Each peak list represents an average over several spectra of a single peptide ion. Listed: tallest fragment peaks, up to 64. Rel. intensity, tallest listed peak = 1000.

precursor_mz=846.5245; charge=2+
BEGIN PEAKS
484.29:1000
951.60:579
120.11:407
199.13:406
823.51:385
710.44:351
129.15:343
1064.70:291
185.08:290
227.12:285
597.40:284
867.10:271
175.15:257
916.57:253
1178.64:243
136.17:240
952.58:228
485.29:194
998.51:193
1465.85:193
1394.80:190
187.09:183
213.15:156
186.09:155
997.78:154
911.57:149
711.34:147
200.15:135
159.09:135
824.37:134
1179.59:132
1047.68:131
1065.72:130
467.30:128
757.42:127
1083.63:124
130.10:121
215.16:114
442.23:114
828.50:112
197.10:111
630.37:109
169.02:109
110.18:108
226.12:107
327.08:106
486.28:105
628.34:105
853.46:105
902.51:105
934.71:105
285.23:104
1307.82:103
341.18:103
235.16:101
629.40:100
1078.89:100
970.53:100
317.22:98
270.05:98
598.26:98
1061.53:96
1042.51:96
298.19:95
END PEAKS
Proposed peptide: LLASENLQLLIPVLR
How sure: near certain
Next best: -
Modifications: none | Formula: C78H138N20O21 | Monoisotopic mass: 1691.0345 Da | Order not shown by the fragments: P12-L14
Peaks accounted for: 175.15 y1, 199.13 a2, 227.12 b2, 298.19 b3, 467.30 y4-NH3, 484.29 y4, 485.29 y4 isotope, 597.40 y5, 598.26 y5 isotope, 628.34 b6, 710.44 y6, 711.34 y6 isotope, 823.51 y7, 824.37 y7 isotope, 951.60 y8, 952.58 y8 isotope, 1047.68 y9-NH3, 1064.70 y9, 1065.72 y9 isotope, 1178.64 y10, 1179.59 y10 isotope, 1307.82 y11, 1394.80 y12, 1465.85 y13

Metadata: Organism of origin: Zea mays. Spectra were acquired by HCD fragmentation. Fragment masses are of low resolution, good to about 0.5 m/z.